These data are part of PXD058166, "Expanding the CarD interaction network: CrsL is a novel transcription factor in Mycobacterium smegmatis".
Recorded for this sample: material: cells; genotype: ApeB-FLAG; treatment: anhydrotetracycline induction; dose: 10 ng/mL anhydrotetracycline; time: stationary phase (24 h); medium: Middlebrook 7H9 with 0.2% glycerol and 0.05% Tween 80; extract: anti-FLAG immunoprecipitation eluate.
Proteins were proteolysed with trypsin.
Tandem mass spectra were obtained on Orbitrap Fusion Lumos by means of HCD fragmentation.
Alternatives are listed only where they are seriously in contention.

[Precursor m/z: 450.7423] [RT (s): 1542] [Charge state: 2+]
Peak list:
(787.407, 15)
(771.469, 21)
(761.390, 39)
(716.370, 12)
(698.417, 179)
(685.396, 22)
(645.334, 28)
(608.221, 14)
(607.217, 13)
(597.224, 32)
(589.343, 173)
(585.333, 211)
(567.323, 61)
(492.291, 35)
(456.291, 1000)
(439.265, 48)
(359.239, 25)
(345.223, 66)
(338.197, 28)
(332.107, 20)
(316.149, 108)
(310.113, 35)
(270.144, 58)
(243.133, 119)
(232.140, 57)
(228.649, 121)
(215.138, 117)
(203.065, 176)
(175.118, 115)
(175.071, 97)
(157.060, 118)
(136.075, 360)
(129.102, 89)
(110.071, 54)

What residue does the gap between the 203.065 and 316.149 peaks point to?
Taking the difference yields 113.084, in agreement with leucine or isoleucine (L/I), residue mass 113.084.

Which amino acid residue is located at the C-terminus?
Arginine (R).

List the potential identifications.
SDLEPLAR
Certainty: high
Could also be: n/a

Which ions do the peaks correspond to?
456.291 is y4, 585.333 is y5, 698.417 is y6, 203.065 is b2, 228.649 is y4²⁺, 243.133 is int LE, 215.138 is int LE-CO, 175.118 is y1, 316.149 is b3, 175.071 is a2, 567.323 is y5-H2O, 439.265 is y4-NH3, 359.239 is y3
Apparently also in the isolation window: YGTEHGDPFLGR/3 at m/z 450.21, with 232.140 is y2, 345.223 is y3, 492.291 is y4, 589.343 is y5, 761.390 is y7